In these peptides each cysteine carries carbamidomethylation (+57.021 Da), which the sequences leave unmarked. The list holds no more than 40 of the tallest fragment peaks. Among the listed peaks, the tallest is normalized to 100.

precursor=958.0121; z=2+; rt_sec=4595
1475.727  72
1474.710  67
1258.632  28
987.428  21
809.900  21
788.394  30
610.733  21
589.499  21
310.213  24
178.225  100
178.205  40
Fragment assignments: 788.394: y6 | 1258.632: y9 | 1474.710: y11 | 310.213: b3-H2O
Peptide call: LTLISEDIK[GG]SYYTVR
Reliability: 60%

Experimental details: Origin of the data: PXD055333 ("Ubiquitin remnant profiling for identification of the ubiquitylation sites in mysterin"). Sample source (organism): Homo sapiens. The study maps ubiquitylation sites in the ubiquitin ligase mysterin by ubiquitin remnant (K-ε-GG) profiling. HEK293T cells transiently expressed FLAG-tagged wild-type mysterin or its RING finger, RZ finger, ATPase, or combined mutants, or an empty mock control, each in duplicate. Recorded for this sample: strain: HEK293T; material: cells; genotype: mysterin ATPase mutant (K2426A/K2775A) overexpression; extract: K-ε-GG ubiquitin remnant peptide enrichment. Digestion of the proteins employed trypsin. Spectra from Orbitrap Fusion Lumos, fragmentation method HCD.